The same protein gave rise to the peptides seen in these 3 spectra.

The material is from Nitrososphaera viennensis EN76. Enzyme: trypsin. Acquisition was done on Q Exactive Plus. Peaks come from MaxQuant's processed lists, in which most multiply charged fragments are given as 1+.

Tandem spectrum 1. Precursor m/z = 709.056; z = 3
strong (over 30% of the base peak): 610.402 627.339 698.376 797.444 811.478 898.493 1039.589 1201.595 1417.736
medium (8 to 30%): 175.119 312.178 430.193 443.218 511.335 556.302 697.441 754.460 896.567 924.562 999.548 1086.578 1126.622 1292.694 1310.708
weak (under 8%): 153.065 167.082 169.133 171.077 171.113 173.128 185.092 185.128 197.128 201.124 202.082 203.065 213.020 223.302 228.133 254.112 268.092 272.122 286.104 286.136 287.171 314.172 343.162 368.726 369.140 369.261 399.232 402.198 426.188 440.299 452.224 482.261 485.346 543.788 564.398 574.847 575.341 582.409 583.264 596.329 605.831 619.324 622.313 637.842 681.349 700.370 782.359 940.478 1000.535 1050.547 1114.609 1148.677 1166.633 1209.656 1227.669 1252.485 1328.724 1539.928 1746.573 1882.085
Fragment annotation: 175.12 (y1 +R) | 312.18 (y2 +H) | 443.22 (y3 +M) | 556.30 (y4 +L) | 627.34 (y5 +A) | 314.17 (y5 2+) | 698.38 (y6 +A) | 797.44 (y7 +V) | 898.49 (y8 +T) | 999.55 (y9 +T) | 1086.58 (y10 +S) | 543.79 (y10 2+) | 1201.60 (y11 +D) | 369.26 (b3 +RVL) | 440.30 (b4 +A) | 511.34 (b5 +A) | 610.40 (b6 +V) | 697.44 (b7 +S) | 754.46 (b8 +G) | 811.48 (b9 +G) | 924.56 (b10 +I) | 1039.59 (b11 +D) | 1126.62 (b12 +S) | 1227.67 (b13 +T) | 1328.72 (b14 +T) | 426.19 (y3-NH3) | 681.35 (y6-NH3) | 368.73 (b8-H2O 2+) | 1209.66 (b13-H2O) | 605.83 (b13-NH3 2+) | 1310.71 (b14-H2O) | 582.41 (a6) | 896.57 (a10) | 171.11 (int(AV)) | 173.13 (int(TV-CO)) | 185.13 (int(LA)) | 201.12 (int(TV)) | 202.08 (int(SGG)) | 203.07 (int(DS)) | 228.13 (int(GGI)) | 343.16 (int(GGID))
Proposed peptides:
#1 RVLAAVSGGIDSTTVAALMHR, probability 0.99

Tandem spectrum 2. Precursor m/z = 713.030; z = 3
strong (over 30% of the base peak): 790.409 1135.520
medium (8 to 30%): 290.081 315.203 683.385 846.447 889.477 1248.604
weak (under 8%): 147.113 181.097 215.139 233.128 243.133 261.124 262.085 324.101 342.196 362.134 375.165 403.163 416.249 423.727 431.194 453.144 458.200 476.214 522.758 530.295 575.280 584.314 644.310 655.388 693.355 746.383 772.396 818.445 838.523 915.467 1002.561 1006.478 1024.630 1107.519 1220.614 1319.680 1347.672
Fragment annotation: 147.11 (y1 +K) | 315.20 (y3 +PA) | 416.25 (y4 +T) | 530.30 (y5 +N) | 693.36 (y6 +Y) | 790.41 (y7 +P) | 889.48 (y8 +V) | 1002.56 (y9 +L) | 584.31 (b5) | 683.39 (b6 +V) | 342.20 (b6 2+) | 846.45 (b7 +Y) | 423.73 (b7 2+) | 1006.48 (b8 +C(cam)) | 1135.52 (b9 +E) | 1248.60 (b10 +L) | 1347.67 (b11 +V) | 772.40 (y7-H2O) | 655.39 (a6) | 1107.52 (a9) | 1220.61 (a10) | 1319.68 (a11) | 215.14 (int(EL-CO)) | 233.13 (int(PY-CO)) | 243.13 (int(EL)) | 261.12 (int(PY)) | 262.09 (int(C(cam)E-CO)) | 290.08 (int(C(cam)E)) | 324.10 (int(YC(cam))) | 375.17 (int(PYN)) | 403.16 (int(C(cam)EL)) | 453.14 (int(YC(cam)E)) | 476.21 (int(PYNT))
Proposed peptides:
#1 IREANVYC(cam)ELVPYNTPAK, probability 0.99

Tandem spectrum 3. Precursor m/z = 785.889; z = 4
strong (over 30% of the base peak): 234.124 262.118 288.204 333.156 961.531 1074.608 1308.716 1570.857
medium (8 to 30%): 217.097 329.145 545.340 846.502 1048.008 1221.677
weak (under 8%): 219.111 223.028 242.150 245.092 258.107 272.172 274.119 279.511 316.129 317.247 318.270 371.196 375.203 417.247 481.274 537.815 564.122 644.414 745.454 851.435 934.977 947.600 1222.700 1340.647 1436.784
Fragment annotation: 288.20 (y2 +IR) | 417.25 (y3 +E) | 545.34 (y4 +K) | 644.41 (y5 +V) | 745.45 (y6 +T) | 846.50 (y7 +T) | 961.53 (y8 +D) | 481.27 (y8 2+) | 1074.61 (y9 +I) | 537.82 (y9 2+) | 1221.68 (y10 +F) | 1308.72 (y11 +S) | 1436.78 (y12 +Q) | 934.98 (y15 2+ +WDM) | 1048.01 (y17 2+ +PE) | 1340.65 (y23 2+) | 262.12 (b2 +NF) | 333.16 (b3 +A) | 245.09 (b2-NH3) | 316.13 (b3-NH3) | 234.12 (a2) | 219.11 (int(FA)) | 258.11 (int(QE)) | 329.15 (int(AQE))
Proposed peptides:
#1 NFAQEISGAKPEWDMQSFIDTTVKEIR, probability 0.99

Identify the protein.
GMP synthase [glutamine-hydrolyzing] (guaA, A0A060HM86).

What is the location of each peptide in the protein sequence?
IREANVYCELVPYNTPAK (46-63), NFAQEISGAKPEWDMQSFIDTTVKEIR (207-233), RVLAAVSGGIDSTTVAALMHR (241-261).

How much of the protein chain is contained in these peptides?
66 of 536 residues covered (12%).